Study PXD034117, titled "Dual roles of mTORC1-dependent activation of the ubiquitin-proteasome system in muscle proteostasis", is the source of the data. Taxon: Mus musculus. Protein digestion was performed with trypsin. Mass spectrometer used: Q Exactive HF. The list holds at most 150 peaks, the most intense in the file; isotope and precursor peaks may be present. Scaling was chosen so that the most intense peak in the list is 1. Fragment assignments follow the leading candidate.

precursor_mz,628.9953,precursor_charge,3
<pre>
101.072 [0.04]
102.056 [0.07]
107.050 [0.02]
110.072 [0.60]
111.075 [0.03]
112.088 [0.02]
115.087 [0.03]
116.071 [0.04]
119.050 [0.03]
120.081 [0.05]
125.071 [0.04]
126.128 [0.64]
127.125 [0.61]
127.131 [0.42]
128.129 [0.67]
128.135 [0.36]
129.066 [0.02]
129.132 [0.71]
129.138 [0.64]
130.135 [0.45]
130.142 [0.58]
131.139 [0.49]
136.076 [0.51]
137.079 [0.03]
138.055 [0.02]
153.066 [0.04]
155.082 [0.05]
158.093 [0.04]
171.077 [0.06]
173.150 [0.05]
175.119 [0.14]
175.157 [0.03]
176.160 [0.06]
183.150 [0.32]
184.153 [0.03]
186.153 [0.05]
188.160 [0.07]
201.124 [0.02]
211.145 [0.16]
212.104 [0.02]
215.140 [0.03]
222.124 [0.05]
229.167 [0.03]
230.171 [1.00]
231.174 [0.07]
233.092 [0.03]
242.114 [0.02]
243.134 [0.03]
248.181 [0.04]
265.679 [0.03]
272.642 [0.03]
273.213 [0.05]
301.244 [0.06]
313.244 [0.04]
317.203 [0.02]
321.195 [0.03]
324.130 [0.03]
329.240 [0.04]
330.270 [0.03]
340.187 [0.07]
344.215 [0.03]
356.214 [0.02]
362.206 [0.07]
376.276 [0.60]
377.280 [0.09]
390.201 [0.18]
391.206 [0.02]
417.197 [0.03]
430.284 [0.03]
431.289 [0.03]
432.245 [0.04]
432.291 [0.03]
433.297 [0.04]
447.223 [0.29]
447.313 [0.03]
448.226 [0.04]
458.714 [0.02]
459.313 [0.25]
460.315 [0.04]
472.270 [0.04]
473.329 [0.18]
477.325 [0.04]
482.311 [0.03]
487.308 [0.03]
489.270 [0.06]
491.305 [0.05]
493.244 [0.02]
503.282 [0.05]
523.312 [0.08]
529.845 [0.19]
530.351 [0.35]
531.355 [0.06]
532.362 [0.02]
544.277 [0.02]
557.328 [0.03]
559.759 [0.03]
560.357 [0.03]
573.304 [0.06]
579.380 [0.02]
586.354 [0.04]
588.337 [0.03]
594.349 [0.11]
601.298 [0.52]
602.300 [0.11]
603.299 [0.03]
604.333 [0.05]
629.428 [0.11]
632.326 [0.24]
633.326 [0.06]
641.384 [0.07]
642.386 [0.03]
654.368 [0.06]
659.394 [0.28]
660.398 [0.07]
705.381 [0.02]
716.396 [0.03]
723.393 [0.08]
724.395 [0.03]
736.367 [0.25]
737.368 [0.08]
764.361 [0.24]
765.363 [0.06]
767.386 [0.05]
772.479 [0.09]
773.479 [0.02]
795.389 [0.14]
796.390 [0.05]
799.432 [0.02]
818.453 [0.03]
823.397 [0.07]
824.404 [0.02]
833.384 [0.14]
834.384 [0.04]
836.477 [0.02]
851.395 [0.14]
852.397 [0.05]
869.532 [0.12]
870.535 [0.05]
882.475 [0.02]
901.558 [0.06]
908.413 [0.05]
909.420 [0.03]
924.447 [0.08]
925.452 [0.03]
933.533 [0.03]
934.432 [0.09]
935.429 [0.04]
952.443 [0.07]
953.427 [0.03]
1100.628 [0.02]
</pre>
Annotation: 376.276 is y1 +K[TMT6plex] | 523.312 is y2 +M[Oxidation] | 594.349 is y3 +A | 723.393 is y4 +E | 836.477 is y5 +L | 933.533 is y6 +P | 390.201 is b1 +[TMT6plex]-C[Carbamidomethyl] | 447.223 is b2 +G | 544.277 is b3 +P | 601.298 is b4 +G | 764.361 is b5 +Y | 851.395 is b6 +S | 952.443 is b7 +T | 459.313 is y2-CH4SO | 530.351 is y3-CH4SO | 659.394 is y4-CH4SO | 705.381 is y4-H2O | 772.479 is y5-CH4SO | 869.532 is y6-CH4SO | 833.384 is b6-H2O | 934.432 is b7-H2O | 573.304 is a4 | 736.367 is a5 | 823.397 is a6 | 924.447 is a7 | 212.104 is int. GPG | 340.187 is int. PLE | 102.056 is imm. E | 136.076 is imm. Y | 230.171 is tag ion | 126.128 is reporter | 127.125 is reporter | 127.131 is reporter | 128.129 is reporter | 128.135 is reporter | 129.132 is reporter | 129.138 is reporter | 130.135 is reporter | 130.142 is reporter | 131.139 is reporter | 137.079 is imm. Y isotope | 231.174 is tag ion isotope | 377.280 is y1 isotope | 391.206 is b1 isotope | 448.226 is b2 isotope | 460.315 is y2-CH4SO isotope | 531.355 is y3-CH4SO isotope | 532.362 is y3-CH4SO 2nd isotope | 602.300 is b4 isotope | 603.299 is b4 2nd isotope | 660.398 is y4-CH4SO isotope | 724.395 is y4 isotope | 737.368 is a5 isotope | 765.363 is b5 isotope | 773.479 is y5-CH4SO isotope | 824.404 is a6 isotope | 834.384 is b6-H2O isotope | 852.397 is b6 isotope | 870.535 is y6-CH4SO isotope | 925.452 is a7 isotope | 935.429 is b7-H2O isotope
Rank 1: [TMT6plex]-C[Carbamidomethyl]GPGYSTPLEAM[Oxidation]K[TMT6plex]
Match probability: 0.99
Modifications: a TMT 6/10/11-plex tag on the N-terminus, carbamidomethylation on C1, oxidation on M12 and a TMT 6/10/11-plex tag on K13
Formula: C76[13C]8H135N17[15N]2O25S2
Backbone bonds with an ion: 12 of 12
From protein: Methanethiol oxidase (Selenbp1, P17563)
Observed mass: 1883.964 Da